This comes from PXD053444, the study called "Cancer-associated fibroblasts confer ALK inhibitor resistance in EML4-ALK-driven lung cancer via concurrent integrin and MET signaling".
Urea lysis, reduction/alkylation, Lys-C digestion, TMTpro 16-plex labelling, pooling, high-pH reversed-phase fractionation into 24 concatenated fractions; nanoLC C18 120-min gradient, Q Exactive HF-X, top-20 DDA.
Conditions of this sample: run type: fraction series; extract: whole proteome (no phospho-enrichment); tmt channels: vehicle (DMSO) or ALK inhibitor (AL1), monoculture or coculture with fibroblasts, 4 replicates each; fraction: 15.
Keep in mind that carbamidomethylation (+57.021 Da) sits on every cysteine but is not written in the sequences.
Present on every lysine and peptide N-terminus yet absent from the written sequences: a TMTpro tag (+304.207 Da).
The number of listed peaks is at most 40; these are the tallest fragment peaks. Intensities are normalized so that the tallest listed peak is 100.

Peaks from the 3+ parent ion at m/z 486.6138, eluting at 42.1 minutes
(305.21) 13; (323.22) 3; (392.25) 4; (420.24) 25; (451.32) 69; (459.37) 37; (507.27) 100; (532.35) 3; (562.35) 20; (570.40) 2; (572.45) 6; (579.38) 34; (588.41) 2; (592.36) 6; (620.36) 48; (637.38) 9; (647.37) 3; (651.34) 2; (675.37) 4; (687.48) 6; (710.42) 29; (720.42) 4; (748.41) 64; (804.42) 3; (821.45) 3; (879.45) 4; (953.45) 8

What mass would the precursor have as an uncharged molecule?
1456.820 Da. Working: subtract the proton mass 1.00728 from the m/z, then multiply by 3.

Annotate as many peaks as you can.
451.32 is y1 +K; 579.38 is y2 +Q; 710.42 is y3 +M; 392.25 is b1 +S; 507.27 is b2 +D; 620.36 is b3 +L; 748.41 is b4 +Q; 879.45 is b5 +M; 562.35 is y2-NH3; 821.45 is y4-NH3; 592.36 is a3; 720.42 is a4; 305.21 is cleaved tag

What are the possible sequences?
SDLQMQK
Confidence: 99%
Lower-ranked matches: -

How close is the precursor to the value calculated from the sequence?
Calculated m/z: 486.6141; error: -0.6 ppm.

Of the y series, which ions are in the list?
y1, y2 and y3.